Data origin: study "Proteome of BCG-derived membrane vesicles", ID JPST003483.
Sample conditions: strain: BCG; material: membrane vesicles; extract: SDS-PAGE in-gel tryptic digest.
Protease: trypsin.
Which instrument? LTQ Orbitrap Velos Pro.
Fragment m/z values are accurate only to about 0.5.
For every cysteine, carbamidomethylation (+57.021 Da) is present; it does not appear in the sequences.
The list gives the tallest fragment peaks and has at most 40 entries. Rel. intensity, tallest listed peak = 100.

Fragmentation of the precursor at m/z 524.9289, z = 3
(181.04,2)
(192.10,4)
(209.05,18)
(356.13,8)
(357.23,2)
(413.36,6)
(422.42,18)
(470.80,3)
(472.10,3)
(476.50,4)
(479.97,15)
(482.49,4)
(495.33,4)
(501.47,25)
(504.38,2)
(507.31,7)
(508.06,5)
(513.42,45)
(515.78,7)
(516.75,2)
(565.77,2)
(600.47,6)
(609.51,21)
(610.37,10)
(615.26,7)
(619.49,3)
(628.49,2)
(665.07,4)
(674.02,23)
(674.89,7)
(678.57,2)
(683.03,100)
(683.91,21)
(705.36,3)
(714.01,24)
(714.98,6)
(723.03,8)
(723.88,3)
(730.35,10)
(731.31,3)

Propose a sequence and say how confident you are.
AHFSGDDSKRPLDK
Confidence: almost certain, 99%

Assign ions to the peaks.
181.04 -> a_2, 209.05 -> b_2, 356.13 -> b_3, 422.42 -> y_7^2, 479.97 -> y_8^2, 501.47 -> y_13^3, 609.51 -> y_11^2, 615.26 -> b_6, 628.49 -> y_5, 674.02 -> y_12-18^2, 683.03 -> y_12^2, 714.01 -> b_13^2, 730.35 -> b_7, 731.31 -> b_7 isotope

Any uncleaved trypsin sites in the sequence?
Missed cleavage count: 1; located after K9.

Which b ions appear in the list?
b2, b3, b6, b7 and b13.

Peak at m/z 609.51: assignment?
The identity of the m/z 609.51 peak is y_11^2: the last 11 residues (SGDDSKRPLDK), charge 2+.